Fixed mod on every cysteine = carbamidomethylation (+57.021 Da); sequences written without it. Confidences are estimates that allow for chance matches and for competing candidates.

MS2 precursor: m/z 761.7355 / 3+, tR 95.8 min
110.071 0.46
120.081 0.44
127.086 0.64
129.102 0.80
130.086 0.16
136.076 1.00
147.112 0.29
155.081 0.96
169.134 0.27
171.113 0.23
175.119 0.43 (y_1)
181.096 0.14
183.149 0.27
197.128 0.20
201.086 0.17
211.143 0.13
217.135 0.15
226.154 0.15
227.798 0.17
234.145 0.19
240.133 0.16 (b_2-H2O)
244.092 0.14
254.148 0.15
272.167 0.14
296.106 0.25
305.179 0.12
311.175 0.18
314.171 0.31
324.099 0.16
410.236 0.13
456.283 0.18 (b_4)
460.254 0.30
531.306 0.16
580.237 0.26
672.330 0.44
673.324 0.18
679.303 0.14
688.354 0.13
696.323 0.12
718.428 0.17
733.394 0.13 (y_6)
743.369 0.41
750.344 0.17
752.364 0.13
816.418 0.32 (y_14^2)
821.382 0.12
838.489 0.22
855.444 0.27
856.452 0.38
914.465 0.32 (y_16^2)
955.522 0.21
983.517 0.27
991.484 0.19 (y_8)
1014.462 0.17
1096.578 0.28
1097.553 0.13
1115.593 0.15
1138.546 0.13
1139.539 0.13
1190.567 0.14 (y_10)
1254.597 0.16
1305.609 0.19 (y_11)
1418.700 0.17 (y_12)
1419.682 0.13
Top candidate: KEVVPVNVLDAQEEMKEVAR (prob. 90%)
Monoisotopic mass: 2282.1940 Da | Intensity explained: 14% | Bonds covered: 8 of 19 | From protein: Bifunctional glutamate/proline--tRNA ligase (Eprs1, Q8CGC7) | Species: Mus musculus | Precursor neutral mass: 2282.185 Da

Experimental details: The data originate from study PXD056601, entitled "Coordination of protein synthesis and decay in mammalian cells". The sample was sourced from Mus musculus. enzyme=trypsin. Instrument: Orbitrap Exploris 480, HCD.